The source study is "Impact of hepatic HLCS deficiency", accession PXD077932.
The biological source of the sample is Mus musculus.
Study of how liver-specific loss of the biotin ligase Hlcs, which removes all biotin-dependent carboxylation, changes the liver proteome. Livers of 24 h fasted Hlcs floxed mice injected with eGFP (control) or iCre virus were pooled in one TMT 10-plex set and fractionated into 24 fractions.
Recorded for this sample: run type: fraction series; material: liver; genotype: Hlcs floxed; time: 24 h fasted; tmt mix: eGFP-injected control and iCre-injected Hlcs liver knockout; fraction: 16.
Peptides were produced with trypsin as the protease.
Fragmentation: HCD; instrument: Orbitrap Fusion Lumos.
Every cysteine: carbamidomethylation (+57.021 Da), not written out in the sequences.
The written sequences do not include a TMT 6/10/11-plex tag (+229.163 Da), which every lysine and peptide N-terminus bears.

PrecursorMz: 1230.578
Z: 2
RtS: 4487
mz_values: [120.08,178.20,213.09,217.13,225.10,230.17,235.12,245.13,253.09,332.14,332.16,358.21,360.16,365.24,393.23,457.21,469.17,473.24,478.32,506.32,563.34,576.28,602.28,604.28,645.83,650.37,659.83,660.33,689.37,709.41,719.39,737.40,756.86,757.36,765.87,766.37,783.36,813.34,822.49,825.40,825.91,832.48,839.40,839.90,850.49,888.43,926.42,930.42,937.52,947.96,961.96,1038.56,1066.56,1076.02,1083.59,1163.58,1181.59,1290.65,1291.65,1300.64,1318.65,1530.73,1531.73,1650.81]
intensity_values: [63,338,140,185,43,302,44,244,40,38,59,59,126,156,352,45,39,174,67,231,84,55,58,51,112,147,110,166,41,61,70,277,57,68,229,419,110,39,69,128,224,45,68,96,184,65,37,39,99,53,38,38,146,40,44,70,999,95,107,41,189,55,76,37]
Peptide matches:
1. YIGSSISEDHPDFPFLDEY	very high
PTMs: only the fixed ones; Calculated mass: 2459.1372 Da; Intensity explained: 83%; Bond coverage: 12 of 18; Order not fixed by the main ion series: P11-D12, P14-Y19
Labelled peaks:
120.08 → imm. F
213.09 → internal-PD
217.13 → internal-FP-CO
225.10 → internal-DH-CO
230.17 → whole tag
235.12 → internal-HP
245.13 → internal-FP
253.09 → internal-DH
358.21 → internal-PFL
360.16 → internal-PDF
365.24 → a1
393.23 → b1
457.21 → internal-PDFP
469.17 → internal-SEDH
473.24 → internal-PFLD
478.32 → a2
506.32 → b2
563.34 → b3
602.28 → internal-PFLDE
604.28 → internal-PDFPF
650.37 → b4
659.83 → b10 2+
660.33 → b10 2+ iso1
709.41 → a5
719.39 → b5-H2O
737.40 → b5
756.86 → b12-H2O 2+
757.36 → b12-H2O 2+ iso1
765.87 → b12 2+
766.37 → b12 2+ iso1
783.36 → y6
822.49 → a6
832.48 → b6-H2O
839.40 → b13 2+
839.90 → b13 2+ iso1
850.49 → b6
930.42 → y7
937.52 → b7
1038.56 → a8
1066.56 → b8
1163.58 → b9-H2O
1181.59 → b9
1290.65 → a10
1291.65 → a10 iso1
1300.64 → b10-H2O
1318.65 → b10
1530.73 → b12
1531.73 → b12 iso1